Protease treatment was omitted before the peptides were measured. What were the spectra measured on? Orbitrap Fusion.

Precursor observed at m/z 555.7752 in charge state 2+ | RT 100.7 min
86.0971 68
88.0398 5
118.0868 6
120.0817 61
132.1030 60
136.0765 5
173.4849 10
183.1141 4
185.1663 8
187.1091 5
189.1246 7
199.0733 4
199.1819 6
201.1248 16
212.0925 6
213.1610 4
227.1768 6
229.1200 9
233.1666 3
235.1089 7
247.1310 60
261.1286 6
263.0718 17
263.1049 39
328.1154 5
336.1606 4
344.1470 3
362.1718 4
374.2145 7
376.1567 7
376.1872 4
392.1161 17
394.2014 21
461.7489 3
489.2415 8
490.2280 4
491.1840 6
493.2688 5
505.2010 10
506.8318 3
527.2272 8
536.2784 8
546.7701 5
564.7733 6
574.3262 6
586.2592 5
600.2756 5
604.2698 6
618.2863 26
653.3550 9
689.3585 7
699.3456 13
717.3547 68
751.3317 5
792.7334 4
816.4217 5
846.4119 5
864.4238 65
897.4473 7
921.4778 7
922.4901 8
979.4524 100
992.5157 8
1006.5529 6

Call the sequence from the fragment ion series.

The precursor, m/z 555.7752 with charge state 2+, has neutral mass 1109.536 Da.

y ladder (C-terminus first), start = water + proton (19.018):
y1 132.1030: +113.0852 = L/I
y2 247.1310: +115.0280 = D
y3 394.2014: +147.0704 = F
y4 493.2688: +99.0674 = V
Final y -> MH+: 617.27 = an unassigned stretch

For the b series, read from the N-terminus and start from a proton (1.007):
b2 227.1768: +226.1695 = a gap consistent with L/I + L/I
b3 374.2145: +147.0377 = M(+15.99)
b4 489.2415: +115.0270 = D
b5 618.2863: +129.0448 = E
b6 717.3547: +99.0684 = V
b7 864.4238: +147.0691 = F
b8 979.4524: +115.0286 = D
What remains between the final b ion and the whole peptide (MH+, less water)? 113.08 = L/I

The steps fix <gap 226.1695>M(ox)DEVFDL, where a mass stands for residues that they leave open. L stands for leucine or isoleucine, which have the same mass.

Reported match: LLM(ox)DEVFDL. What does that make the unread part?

LL accounts for the 226.1695 gap (calc. 226.168).
Peptide mass: 1109.531 Da (calculated).

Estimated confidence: confident, 99%
Assigned peaks:
y1 132.1030
y2 247.1310
y3 394.2014
y4 493.2688
b2 227.1768
b3 374.2145
b4 489.2415
b5 618.2863
b6 717.3547
b7 864.4238
b8 979.4524
y2-H2O 229.1200
y3-H2O 376.1872
b5-H2O 600.2756
b6-CH4SO 653.3550
b6-H2O 699.3456
b7-H2O 846.4119
a2 199.1819
a6 689.3585
precursor-H2O^2 546.7701
int. FD-CO 235.1089
int. LM(ox) 261.1286
int. M(ox)D 263.0718
int. FD 263.1049
int. DEV 344.1470
int. VFD 362.1718
int. LM(ox)D 376.1567
int. M(ox)DE 392.1161
int. M(ox)DEV 491.1840
int. LM(ox)DE 505.2010
immonium L/I 86.0971
immonium D 88.0398
immonium F 120.0817
Probable second peptide in the scan: VLFDVSIM(ox)AV, 2+, precursor 555.30. Ions: y1 118.0868, y2 189.1246, b2 213.1610, y3 336.1606, y5 536.2784, b5 574.3262, y8 897.4473, b8 921.4778, b9 992.5157